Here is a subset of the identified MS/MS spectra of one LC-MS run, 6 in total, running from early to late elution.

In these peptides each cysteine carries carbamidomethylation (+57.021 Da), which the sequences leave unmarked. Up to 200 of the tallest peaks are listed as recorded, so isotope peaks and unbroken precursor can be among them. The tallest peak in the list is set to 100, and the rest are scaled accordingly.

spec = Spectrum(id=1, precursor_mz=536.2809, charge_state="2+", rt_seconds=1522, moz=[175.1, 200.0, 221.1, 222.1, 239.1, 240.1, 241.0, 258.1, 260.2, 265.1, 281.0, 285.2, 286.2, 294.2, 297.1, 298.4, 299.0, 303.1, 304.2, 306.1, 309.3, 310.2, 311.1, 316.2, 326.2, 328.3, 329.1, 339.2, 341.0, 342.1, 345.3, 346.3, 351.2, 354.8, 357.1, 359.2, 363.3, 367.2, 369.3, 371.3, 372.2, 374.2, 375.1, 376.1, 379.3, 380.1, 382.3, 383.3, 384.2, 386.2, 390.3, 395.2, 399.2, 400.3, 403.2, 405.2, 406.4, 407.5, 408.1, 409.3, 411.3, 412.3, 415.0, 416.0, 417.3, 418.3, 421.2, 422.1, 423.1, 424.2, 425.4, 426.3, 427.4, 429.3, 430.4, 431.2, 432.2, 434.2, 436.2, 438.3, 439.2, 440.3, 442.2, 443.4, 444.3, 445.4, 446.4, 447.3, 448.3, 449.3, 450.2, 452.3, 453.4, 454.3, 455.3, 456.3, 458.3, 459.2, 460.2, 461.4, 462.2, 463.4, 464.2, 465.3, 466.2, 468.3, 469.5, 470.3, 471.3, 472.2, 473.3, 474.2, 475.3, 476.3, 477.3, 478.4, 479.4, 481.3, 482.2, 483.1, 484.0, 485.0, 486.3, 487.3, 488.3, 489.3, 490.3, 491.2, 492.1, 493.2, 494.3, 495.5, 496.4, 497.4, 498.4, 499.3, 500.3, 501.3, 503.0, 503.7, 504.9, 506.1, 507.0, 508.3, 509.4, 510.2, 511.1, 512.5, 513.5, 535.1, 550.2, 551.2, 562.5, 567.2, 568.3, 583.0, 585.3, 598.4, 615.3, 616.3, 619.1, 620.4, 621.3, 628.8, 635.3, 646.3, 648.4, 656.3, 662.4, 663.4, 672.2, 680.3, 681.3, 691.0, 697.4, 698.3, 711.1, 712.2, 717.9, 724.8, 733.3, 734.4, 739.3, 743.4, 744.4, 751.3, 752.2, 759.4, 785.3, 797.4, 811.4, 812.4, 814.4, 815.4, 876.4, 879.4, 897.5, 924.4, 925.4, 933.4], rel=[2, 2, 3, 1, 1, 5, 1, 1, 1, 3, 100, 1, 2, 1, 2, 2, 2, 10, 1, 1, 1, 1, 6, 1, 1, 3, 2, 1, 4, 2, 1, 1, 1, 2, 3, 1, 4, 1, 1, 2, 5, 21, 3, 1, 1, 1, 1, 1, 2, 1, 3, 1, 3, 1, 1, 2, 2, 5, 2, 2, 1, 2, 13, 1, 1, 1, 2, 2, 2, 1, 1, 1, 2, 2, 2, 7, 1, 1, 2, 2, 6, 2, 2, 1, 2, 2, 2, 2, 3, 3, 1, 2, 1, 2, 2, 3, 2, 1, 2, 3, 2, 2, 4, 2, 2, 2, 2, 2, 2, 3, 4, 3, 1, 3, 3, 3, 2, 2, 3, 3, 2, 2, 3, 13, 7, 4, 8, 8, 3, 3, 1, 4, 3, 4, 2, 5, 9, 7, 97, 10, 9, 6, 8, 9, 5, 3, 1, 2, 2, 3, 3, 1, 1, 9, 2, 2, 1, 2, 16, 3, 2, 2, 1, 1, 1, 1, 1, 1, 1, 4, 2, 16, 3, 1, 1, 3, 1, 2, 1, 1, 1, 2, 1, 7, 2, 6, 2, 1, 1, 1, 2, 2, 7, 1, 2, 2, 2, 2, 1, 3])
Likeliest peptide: EQAQQLAQR (99%)
Cleavages seen: 7 of 8 | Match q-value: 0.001 | Species: Trypanosoma cruzi
Fragment assignments: 175.1 (y1+), 240.1 (b2-H2O+), 303.1 (y2+), 311.1 (b3-H2O+), 374.2 (y3+), 375.1 (y3+ M+1), 439.2 (b4-H2O+), 440.3 (b4-H2O+ M+1), 470.3 (y4-NH3+), 487.3 (y4+), 567.2 (b5-H2O+), 568.3 (b5-H2O+ M+1), 615.3 (y5+), 616.3 (y5+ M+1), 680.3 (b6-H2O+), 698.3 (b6+), 743.4 (y6+), 744.4 (y6+ M+1), 814.4 (y7+), 815.4 (y7+ M+1)

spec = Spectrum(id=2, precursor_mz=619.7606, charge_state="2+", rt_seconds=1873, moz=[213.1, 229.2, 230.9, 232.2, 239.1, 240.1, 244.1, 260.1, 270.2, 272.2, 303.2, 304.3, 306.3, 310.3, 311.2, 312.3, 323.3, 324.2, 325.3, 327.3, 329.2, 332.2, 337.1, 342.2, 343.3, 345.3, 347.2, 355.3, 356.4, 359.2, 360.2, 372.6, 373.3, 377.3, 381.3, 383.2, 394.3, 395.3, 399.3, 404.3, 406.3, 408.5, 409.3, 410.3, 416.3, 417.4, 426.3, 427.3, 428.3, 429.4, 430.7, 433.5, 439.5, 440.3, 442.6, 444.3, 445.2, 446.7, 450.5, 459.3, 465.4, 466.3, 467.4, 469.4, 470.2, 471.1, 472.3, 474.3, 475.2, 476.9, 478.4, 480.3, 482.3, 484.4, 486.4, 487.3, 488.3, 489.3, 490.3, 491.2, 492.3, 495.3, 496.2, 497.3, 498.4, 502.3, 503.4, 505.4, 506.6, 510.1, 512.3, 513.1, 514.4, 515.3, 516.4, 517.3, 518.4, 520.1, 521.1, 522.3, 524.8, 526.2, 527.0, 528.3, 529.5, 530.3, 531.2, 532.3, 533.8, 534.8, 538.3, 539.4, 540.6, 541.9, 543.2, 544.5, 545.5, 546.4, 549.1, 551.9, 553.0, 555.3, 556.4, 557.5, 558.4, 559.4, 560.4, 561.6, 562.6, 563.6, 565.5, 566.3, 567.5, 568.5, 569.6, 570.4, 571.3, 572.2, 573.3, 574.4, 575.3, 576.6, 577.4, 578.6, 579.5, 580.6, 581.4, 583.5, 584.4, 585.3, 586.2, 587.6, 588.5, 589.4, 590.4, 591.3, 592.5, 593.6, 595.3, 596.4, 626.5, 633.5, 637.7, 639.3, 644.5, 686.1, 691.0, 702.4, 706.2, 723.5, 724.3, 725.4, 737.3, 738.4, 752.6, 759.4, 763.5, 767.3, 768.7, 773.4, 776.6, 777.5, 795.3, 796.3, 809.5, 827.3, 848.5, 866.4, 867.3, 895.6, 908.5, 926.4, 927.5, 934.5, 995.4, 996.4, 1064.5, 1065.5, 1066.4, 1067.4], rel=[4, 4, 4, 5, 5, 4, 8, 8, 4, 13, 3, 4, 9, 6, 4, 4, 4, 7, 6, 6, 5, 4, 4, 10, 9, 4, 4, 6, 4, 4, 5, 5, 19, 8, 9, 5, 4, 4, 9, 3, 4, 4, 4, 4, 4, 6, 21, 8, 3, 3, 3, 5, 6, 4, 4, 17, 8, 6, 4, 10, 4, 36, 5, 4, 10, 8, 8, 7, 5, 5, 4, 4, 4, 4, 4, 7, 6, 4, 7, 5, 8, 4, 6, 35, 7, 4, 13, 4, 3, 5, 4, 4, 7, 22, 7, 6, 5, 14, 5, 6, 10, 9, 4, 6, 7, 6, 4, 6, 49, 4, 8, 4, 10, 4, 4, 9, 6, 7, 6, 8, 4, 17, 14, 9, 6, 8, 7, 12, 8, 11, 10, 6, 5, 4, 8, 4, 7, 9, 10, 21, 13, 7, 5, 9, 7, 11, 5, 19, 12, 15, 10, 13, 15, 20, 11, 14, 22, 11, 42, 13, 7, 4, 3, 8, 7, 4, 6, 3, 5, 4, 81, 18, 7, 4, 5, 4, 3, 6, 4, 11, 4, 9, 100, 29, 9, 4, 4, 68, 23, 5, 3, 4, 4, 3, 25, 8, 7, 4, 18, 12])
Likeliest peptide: TAAEAAEECMR (99%)
Cleavages seen: 9 of 10 | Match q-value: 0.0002
Fragment assignments: 244.1 (b3+), 306.3 (y2+), 373.3 (b4+), 426.3 (b5-H2O+), 427.3 (b5-H2O+ M+1), 444.3 (b5+), 466.3 (y3+), 467.4 (y3+ M+1), 497.3 (b6-H2O+), 498.4 (b6-H2O+ M+1), 515.3 (b6+), 516.4 (b6+ M+1), 533.8 (y9++), 595.3 (y4+), 596.4 (y4+ M+1), 724.3 (y5+), 725.4 (y5+ M+1), 773.4 (b8+), 795.3 (y6+), 796.3 (y6+ M+1), 866.4 (y7+), 867.3 (y7+ M+1), 995.4 (y8+), 996.4 (y8+ M+1), 1064.5 (b10+), 1065.5 (b10+ M+1), 1066.4 (y9+), 1067.4 (y9+ M+1)

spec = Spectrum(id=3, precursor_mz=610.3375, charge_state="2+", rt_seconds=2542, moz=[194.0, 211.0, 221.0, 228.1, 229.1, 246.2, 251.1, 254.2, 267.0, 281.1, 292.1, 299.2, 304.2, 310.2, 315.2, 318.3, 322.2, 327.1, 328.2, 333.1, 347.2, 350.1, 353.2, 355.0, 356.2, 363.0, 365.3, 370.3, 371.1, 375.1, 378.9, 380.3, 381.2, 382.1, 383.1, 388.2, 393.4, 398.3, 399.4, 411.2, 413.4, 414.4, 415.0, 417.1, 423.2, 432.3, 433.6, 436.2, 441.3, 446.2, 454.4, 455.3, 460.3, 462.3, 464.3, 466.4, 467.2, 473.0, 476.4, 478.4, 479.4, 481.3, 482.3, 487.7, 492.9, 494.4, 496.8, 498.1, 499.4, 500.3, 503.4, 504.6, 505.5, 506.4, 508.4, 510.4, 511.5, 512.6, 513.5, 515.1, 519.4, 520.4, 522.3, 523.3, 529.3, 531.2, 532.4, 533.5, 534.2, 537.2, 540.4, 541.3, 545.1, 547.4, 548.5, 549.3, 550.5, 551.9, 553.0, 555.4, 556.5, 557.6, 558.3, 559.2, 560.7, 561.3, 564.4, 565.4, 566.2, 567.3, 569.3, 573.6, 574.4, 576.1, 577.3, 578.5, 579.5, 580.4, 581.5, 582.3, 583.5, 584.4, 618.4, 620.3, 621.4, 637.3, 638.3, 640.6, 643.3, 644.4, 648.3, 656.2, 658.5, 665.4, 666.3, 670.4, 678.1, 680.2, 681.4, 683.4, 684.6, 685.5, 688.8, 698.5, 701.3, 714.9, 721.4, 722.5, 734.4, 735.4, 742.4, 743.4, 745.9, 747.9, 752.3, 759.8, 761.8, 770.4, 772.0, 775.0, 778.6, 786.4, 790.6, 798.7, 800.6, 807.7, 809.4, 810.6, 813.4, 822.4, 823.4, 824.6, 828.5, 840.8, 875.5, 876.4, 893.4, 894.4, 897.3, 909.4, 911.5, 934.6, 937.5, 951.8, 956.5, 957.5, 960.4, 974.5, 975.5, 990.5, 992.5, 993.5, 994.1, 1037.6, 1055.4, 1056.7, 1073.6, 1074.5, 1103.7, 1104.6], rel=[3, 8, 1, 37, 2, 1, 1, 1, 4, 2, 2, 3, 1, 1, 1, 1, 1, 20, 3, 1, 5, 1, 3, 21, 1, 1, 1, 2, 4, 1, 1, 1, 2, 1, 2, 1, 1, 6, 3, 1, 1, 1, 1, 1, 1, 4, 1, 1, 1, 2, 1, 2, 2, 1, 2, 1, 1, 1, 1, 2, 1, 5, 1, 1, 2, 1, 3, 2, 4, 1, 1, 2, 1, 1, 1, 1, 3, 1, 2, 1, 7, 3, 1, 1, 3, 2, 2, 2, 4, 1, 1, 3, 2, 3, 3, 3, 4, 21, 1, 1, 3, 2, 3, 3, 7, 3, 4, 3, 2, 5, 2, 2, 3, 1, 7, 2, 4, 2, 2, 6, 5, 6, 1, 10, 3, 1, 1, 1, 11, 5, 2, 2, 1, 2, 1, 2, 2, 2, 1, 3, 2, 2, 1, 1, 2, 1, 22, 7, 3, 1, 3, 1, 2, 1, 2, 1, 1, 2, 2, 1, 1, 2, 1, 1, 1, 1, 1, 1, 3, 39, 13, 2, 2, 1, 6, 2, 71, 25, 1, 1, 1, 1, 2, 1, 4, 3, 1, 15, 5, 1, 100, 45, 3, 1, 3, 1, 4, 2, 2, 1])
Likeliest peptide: VQVATTTSWVK (99%)
Cleavages seen: 8 of 10 | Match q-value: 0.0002 | Species: Trypanosoma cruzi
Fragment assignments: 211.0 (b2-NH3+), 228.1 (b2+), 299.2 (a3+), 327.1 (b3+), 398.3 (b4+), 432.3 (y3+), 481.3 (b5-H2O+), 482.3 (b5-H2O+ M+1), 499.4 (b5+), 500.3 (b5+ M+1), 519.4 (y4+), 520.4 (y4+ M+1), 551.9 (y10-H2O++), 582.3 (b6-H2O+), 620.3 (y5+), 621.4 (y5+ M+1), 683.4 (b7-H2O+), 721.4 (y6+), 722.5 (y6+ M+1), 822.4 (y7+), 823.4 (y7+ M+1), 875.5 (y8-H2O+), 876.4 (y8-H2O+ M+1), 893.4 (y8+), 894.4 (y8+ M+1), 956.5 (b9-H2O+), 974.5 (b9+ or y9-H2O+), 992.5 (y9+), 993.5 (y9+ M+1), 1073.6 (b10+), 1074.5 (b10+ M+1)

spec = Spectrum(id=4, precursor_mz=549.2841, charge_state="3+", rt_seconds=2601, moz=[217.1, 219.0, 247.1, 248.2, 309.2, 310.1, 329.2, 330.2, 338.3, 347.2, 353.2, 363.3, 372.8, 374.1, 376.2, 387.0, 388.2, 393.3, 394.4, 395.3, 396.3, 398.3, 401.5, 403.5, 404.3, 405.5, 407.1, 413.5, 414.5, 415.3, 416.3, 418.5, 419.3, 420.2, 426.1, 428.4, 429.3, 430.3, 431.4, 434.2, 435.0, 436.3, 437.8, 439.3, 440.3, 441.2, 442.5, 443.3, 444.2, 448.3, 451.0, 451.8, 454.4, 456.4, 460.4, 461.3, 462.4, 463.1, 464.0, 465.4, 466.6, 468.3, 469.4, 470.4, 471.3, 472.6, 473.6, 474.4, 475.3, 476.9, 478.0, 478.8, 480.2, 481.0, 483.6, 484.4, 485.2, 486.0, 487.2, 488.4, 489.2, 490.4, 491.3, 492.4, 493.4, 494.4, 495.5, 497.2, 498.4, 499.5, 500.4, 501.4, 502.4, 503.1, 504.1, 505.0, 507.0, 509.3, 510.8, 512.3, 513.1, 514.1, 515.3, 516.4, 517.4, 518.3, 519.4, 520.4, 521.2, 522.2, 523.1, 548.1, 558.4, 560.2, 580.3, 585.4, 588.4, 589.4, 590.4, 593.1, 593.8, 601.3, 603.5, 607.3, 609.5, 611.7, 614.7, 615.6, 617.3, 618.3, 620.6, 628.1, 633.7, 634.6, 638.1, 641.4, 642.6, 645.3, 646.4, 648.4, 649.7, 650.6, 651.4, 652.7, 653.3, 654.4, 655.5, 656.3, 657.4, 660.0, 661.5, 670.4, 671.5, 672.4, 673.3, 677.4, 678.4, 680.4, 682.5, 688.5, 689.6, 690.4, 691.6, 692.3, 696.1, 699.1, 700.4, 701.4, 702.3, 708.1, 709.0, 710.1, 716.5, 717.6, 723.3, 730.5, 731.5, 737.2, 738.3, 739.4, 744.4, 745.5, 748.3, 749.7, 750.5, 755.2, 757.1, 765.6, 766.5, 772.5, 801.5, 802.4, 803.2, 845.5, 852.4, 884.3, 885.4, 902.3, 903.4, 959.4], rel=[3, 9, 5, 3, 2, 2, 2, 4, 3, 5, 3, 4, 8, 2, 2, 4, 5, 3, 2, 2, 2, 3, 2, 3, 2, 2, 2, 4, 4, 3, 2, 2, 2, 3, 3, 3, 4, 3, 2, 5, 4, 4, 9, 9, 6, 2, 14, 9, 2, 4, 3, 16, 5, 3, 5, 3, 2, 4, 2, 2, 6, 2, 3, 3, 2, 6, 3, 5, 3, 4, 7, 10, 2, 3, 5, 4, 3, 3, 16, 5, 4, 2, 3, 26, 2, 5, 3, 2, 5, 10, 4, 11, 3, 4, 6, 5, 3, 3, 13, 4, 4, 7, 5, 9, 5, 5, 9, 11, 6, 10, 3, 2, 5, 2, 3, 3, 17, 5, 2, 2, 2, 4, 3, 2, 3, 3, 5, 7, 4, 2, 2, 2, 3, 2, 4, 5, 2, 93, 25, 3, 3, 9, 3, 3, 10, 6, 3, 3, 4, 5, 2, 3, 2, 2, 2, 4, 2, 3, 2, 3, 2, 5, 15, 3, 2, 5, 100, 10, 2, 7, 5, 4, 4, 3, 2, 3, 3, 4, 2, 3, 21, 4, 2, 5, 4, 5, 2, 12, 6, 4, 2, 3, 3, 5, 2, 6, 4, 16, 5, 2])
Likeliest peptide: FVDGHNMTVGGALVTK (99%)
Cleavages seen: 5 of 15 | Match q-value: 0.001 | Species: Trypanosoma cruzi
Fragment assignments: 219.0 (a2+), 451.8 (b8++), 492.4 (b9-H2O++), 501.4 (b9++), 588.4 (y6+), 589.4 (y6+ M+1), 645.3 (y7+), 646.4 (y7+ M+1), 650.6 (b13++), 653.3 (b6-NH3+), 700.4 (y14++), 744.4 (y8+), 745.5 (y8+ M+1), 902.3 (b8+), 903.4 (b8+ M+1)

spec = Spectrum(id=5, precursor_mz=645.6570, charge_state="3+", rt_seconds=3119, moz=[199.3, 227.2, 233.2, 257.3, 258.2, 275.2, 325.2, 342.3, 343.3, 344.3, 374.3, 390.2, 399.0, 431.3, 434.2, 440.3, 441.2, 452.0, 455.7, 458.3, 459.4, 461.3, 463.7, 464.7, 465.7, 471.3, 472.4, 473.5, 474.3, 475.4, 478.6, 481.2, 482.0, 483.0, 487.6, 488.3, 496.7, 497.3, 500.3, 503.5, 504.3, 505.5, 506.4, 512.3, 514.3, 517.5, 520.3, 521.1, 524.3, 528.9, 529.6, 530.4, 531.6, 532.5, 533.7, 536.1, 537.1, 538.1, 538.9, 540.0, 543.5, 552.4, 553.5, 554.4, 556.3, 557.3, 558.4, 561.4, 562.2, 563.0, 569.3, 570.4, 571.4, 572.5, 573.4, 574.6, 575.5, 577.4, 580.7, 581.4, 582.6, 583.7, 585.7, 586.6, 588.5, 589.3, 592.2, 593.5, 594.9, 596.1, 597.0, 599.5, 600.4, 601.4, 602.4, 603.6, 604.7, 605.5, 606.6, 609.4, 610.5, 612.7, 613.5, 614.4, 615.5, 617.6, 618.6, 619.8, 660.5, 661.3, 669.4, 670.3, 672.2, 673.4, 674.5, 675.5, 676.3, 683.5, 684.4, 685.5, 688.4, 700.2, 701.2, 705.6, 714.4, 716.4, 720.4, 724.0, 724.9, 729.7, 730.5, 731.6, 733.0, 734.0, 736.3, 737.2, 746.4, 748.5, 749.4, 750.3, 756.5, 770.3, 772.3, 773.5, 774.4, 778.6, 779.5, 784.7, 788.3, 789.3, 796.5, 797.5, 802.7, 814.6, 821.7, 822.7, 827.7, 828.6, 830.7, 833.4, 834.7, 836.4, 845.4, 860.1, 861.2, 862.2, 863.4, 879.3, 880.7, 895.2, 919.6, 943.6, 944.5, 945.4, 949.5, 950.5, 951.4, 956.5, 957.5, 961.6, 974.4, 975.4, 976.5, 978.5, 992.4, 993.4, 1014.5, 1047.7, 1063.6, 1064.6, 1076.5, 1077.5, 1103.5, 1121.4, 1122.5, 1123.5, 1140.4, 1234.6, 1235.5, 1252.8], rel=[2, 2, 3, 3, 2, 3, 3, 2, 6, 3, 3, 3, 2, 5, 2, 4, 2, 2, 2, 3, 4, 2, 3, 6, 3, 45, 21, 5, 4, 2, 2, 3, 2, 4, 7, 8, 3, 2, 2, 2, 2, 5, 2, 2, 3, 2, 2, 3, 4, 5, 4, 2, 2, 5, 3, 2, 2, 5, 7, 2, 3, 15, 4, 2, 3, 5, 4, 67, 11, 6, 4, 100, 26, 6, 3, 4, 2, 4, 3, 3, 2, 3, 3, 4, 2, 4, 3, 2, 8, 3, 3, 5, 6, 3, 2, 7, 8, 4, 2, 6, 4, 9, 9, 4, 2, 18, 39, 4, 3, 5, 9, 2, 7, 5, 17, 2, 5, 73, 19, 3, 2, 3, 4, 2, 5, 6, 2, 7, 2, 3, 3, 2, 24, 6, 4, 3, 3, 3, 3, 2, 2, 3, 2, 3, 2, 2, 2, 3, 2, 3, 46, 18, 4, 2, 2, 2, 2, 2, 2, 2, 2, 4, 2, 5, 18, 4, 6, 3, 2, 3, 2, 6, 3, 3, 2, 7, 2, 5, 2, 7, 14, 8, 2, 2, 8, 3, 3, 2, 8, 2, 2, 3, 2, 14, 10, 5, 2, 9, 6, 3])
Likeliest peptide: ESDM(ox)RDELM(ox)LIVPVQK (99%)
Cleavages seen: 8 of 15 | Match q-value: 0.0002
Fragment assignments: 275.2 (y2+), 374.3 (y3+), 471.3 (y4+), 552.4 (y5-H2O+), 553.5 (y5-H2O+ M+1), 561.4 (b9-H2O++), 570.4 (y5+), 571.4 (y5+ M+1), 674.5 (b11-H2O++), 683.5 (y6+), 684.4 (y6+ M+1), 733.0 (b12++), 796.5 (y7+), 797.5 (y7+ M+1), 879.3 (b7+), 943.6 (y8+), 944.5 (y8+ M+1), 974.4 (b8-H2O+), 975.4 (b8-H2O+ M+1), 992.4 (b8+), 993.4 (b8+ M+1), 1121.4 (b9-H2O+), 1122.5 (b9-H2O+ M+1), 1234.6 (b10-H2O+), 1235.5 (b10-H2O+ M+1)

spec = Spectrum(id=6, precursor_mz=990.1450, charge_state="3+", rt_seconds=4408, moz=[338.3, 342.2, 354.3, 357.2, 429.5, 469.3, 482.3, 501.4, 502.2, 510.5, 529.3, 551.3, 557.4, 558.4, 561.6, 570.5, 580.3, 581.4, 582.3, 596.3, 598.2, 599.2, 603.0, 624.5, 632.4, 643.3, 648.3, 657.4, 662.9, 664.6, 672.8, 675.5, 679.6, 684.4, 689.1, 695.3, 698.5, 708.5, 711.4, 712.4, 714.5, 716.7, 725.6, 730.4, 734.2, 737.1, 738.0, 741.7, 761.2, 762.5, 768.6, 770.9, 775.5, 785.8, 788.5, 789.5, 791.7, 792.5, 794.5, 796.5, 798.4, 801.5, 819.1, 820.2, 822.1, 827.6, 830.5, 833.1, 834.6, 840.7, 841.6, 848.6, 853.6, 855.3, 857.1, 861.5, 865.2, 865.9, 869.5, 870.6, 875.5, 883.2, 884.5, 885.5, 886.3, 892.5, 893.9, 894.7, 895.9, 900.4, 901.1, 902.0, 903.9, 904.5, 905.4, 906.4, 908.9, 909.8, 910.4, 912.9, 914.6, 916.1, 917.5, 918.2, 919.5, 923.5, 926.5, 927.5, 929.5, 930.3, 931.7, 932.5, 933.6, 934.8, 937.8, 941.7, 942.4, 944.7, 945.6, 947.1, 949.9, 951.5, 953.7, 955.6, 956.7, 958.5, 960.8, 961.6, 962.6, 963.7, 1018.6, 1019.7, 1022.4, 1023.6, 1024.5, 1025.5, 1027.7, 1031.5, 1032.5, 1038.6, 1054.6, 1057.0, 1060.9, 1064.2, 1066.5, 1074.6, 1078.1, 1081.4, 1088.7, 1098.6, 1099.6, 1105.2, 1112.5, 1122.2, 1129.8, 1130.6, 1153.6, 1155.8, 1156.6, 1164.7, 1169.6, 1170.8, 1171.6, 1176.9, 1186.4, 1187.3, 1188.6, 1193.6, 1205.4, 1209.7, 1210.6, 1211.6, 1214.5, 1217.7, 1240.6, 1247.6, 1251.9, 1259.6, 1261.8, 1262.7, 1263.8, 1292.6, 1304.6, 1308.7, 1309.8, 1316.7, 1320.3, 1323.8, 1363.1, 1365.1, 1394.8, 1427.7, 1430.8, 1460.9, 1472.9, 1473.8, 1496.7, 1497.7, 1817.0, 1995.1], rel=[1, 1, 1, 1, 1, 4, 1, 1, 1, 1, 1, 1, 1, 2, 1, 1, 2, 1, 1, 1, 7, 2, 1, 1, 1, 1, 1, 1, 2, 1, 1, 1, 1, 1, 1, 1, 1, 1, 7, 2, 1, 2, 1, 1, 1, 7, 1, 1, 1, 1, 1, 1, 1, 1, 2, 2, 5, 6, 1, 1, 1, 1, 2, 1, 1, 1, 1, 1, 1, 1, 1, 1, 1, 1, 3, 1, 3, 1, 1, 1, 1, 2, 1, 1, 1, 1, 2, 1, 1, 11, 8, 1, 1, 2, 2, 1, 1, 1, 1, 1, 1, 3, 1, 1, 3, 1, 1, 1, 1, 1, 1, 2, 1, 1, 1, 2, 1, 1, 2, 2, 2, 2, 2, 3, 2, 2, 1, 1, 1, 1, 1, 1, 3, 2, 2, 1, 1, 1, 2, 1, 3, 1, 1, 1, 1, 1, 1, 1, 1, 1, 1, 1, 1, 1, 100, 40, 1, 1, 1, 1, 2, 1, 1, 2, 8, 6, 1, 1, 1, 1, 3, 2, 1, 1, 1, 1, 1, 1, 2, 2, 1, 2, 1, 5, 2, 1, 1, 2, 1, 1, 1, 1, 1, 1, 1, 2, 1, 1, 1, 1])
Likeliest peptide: (pyro)-QIEDELPDVFAQQPQEVDDFIRPEK (99%)
Cleavages seen: 8 of 24 | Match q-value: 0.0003 | Species: Trypanosoma cruzi
Fragment assignments: 469.3 (b4+), 598.2 (b5+), 599.2 (b5+ M+1), 711.4 (b6+), 712.4 (b6+ M+1), 737.1 (y12++), 789.5 (y6+), 865.2 (y14++), 900.4 (y15++), 1022.4 (b9+), 1023.6 (b9+ M+1), 1129.8 (y19++), 1186.4 (y20++)

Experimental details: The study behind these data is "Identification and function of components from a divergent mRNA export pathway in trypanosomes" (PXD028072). Source species: Trypanosoma cruzi Dm28c. Recorded for this sample: strain: Dm28c; genotype: wild type. Digestion enzyme: trypsin. The spectra were recorded on LTQ Orbitrap XL ETD. Fragments were measured at unit resolution, so match them within 0.5 m/z.